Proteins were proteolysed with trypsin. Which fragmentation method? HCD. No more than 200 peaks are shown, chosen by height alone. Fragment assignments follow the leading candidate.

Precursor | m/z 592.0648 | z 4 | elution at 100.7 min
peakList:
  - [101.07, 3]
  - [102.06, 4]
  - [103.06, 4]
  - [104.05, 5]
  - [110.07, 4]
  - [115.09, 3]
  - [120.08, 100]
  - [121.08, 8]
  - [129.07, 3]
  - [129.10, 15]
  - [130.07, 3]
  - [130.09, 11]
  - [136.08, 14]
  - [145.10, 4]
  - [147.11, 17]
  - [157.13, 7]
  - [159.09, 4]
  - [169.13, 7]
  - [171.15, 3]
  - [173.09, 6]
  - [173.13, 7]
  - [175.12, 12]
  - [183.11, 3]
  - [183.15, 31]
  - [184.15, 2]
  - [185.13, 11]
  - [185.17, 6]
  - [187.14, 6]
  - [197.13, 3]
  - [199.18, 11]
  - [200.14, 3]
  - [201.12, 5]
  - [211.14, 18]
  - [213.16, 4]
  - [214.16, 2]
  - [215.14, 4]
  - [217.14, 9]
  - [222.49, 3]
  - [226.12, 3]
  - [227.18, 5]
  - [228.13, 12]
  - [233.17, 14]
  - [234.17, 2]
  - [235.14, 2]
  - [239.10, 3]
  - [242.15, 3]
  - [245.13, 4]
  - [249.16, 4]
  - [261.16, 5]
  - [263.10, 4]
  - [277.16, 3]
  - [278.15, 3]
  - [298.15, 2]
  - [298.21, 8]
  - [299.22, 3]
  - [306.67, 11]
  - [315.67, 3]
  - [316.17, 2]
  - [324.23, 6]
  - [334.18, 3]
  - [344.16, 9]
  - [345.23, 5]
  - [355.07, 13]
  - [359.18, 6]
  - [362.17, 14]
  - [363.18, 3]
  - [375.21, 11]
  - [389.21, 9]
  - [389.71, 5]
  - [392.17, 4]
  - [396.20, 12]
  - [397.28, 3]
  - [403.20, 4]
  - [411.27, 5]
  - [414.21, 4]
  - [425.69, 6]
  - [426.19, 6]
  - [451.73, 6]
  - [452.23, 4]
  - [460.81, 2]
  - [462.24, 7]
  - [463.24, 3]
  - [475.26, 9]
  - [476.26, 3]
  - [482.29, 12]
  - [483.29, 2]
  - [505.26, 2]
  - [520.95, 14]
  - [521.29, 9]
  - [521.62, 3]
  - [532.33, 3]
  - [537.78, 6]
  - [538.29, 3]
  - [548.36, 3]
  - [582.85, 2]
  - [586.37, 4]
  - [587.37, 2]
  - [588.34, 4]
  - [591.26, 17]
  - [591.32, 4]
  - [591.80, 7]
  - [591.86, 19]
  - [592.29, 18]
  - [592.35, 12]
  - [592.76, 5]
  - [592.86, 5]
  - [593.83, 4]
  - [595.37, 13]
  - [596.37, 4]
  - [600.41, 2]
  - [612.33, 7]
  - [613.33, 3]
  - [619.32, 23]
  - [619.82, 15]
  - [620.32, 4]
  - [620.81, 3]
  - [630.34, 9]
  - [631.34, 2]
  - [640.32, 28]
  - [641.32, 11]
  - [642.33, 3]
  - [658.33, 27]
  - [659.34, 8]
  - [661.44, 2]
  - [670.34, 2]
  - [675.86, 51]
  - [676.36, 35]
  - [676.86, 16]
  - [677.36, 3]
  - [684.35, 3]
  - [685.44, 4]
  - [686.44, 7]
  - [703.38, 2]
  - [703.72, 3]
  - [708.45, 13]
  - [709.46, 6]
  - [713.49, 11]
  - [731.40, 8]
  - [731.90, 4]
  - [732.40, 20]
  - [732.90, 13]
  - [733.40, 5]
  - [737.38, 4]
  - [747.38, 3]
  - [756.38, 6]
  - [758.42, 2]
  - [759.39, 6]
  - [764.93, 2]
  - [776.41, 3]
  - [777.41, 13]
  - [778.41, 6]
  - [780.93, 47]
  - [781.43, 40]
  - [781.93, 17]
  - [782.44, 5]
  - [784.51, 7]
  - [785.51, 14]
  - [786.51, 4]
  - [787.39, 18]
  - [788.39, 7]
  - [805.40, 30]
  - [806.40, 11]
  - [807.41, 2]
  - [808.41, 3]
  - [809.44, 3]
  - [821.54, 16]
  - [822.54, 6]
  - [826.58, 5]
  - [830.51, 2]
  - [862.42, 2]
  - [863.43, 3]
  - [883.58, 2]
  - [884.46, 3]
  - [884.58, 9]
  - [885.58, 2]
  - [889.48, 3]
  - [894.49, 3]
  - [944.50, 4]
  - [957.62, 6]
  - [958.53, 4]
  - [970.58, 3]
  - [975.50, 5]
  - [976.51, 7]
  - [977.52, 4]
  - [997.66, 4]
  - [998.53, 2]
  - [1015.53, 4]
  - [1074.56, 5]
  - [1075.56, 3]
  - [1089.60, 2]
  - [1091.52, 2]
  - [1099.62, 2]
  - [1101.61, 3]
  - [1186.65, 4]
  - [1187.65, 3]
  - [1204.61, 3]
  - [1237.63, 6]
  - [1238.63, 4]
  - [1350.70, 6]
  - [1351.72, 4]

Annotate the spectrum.
m/z 101.07: imm Q
m/z 102.06: a1
m/z 104.05: imm M
m/z 120.08: imm F
m/z 121.08: imm F iso1
m/z 129.10: y1-H2O
m/z 130.09: y1-NH3
m/z 136.08: imm Y
m/z 147.11: y1
m/z 183.15: int. PI-CO
m/z 184.15: int. PI-CO iso1
m/z 185.17: int. VI-CO
m/z 199.18: int. IL-CO
m/z 211.14: int. PI
m/z 213.16: int. VI
m/z 227.18: int. IL
m/z 245.13: int. PF
m/z 249.16: int. LY-CO
m/z 277.16: int. LY
m/z 278.15: y2
m/z 324.23: int. PIL
m/z 375.21: y3
m/z 396.20: b3-H2O
m/z 403.20: b6 2+
m/z 414.21: b3
m/z 451.73: b7 2+
m/z 452.23: b7 2+ iso1
m/z 462.24: y4
m/z 463.24: y4 iso1
m/z 520.95: y13 3+
m/z 521.29: y13 3+ iso1
m/z 521.62: y13 3+ iso2
m/z 532.33: int. YVIR
m/z 537.78: y9 2+
m/z 538.29: y9 2+ iso1
m/z 619.32: y10 2+
m/z 619.82: y10 2+ iso1
m/z 620.32: y10 2+ iso2
m/z 630.34: a5
m/z 631.34: a5 iso1
m/z 640.32: b5-H2O
m/z 641.32: b5-H2O iso1
m/z 642.33: b5-H2O iso2
m/z 658.33: b5
m/z 659.34: b5 iso1
m/z 675.86: y11 2+
m/z 676.36: y11 2+ iso1
m/z 676.86: y11 2+ iso2
m/z 677.36: y11 2+ iso3
m/z 703.38: y17 3+
m/z 703.72: y17 3+ iso1
m/z 732.40: y12 2+
m/z 732.90: y12 2+ iso1
m/z 733.40: y12 2+ iso2
m/z 777.41: a6
m/z 778.41: a6 iso1
m/z 780.93: y13 2+
m/z 781.43: y13 2+ iso1
m/z 781.93: y13 2+ iso2
m/z 782.44: y13 2+ iso3
m/z 787.39: b6-H2O
m/z 788.39: b6-H2O iso1
m/z 805.40: b6
m/z 806.40: b6 iso1
m/z 807.41: b6 iso2
m/z 862.42: y7
m/z 975.50: y8
m/z 1015.53: b8
m/z 1074.56: y9
m/z 1075.56: y9 iso1
m/z 1237.63: y10
m/z 1238.63: y10 iso1
m/z 1350.70: y11
m/z 1351.72: y11 iso1

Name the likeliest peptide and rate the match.
- EQRPFFPILYVIRDESPMK, 99%

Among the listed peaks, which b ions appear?
b3, b5, b6, b7 and b8.

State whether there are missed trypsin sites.
The missed-cleavage count is 1, with no cut after R13.